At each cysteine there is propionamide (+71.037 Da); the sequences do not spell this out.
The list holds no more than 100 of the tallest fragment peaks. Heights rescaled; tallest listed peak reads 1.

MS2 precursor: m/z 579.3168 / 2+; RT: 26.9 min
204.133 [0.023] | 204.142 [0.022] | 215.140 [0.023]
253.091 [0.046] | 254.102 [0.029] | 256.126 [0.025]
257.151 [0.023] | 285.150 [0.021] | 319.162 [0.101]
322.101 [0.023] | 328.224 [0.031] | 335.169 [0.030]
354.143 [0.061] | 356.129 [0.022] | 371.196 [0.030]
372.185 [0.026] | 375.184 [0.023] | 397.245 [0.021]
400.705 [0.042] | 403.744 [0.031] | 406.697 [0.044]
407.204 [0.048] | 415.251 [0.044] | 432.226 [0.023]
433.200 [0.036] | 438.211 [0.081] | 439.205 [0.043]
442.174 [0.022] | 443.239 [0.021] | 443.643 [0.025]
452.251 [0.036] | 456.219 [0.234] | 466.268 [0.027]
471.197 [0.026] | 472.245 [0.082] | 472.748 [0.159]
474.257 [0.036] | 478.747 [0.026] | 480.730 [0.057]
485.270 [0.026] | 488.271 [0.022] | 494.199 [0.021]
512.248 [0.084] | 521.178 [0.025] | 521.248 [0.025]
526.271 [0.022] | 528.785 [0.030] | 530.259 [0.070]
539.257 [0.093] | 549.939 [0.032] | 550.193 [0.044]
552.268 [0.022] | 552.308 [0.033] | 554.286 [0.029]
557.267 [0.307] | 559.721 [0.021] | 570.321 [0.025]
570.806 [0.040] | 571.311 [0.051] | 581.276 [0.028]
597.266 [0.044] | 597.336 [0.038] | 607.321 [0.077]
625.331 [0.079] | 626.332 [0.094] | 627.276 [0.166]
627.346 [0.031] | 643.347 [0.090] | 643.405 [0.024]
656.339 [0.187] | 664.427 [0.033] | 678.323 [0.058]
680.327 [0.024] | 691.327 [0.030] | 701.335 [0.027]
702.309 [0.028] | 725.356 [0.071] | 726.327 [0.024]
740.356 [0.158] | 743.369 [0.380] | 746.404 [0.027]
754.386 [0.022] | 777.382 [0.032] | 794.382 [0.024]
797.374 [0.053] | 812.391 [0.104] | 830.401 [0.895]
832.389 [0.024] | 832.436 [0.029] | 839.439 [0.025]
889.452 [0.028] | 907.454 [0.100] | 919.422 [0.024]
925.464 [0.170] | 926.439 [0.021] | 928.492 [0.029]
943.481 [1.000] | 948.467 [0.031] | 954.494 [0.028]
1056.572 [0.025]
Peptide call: TILSSVTHN(deam)GK - almost certain, 99%
Explained intensity: 59%; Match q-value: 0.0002; Observed mass: 1156.619 Da
Fragment assignments:
y2	204.133
b2	215.140
int(HN(deam))	253.091
y3	319.162
b3	328.224
int(THN(deam))	354.143
y7++	372.185
int(SSVT)	375.184
b4-H2O	397.245
y8-H2O++	406.697
b4	415.251
y4-H2O	438.211
y4	456.219
y9++	472.245
y10++	528.785
y5-H2O	539.257
y5	557.267
prec-NH3++	570.806
prec-NH3++ iso1	571.311
y6	656.339
y7-H2O	725.356
y7	743.369
y8-H2O	812.391
y8	830.401
y9-H2O	925.464
y9	943.481
b9	954.494
y10	1056.572

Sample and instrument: The sample was taken from Homo sapiens. Digestion was done with trypsin. Mass spectrometer used: timsTOF Pro.